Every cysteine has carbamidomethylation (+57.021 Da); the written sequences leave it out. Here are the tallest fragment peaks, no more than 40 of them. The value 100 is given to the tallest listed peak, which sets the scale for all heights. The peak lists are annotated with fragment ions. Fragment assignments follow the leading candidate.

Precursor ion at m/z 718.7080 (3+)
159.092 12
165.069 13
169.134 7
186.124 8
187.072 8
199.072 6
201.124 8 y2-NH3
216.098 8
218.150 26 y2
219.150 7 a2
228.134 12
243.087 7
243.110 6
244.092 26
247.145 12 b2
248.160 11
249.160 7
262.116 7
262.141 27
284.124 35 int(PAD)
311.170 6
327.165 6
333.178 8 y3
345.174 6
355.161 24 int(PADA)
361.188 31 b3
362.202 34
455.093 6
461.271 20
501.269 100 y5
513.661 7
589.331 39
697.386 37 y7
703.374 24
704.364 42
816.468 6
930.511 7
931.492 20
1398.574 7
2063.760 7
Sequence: VFNVLGENIDLNEPVPADAK (confidence 90%)
Mods: none; Formula: C96H152N24O32; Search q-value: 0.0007; Neutral mass: 2153.102 Da; Order not fixed by the main ion series: V1-F2, V4-E13, P14-V15, P16-A17, A19-K20

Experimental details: The sample: organism: Bacillus sp. The digesting enzyme was trypsin.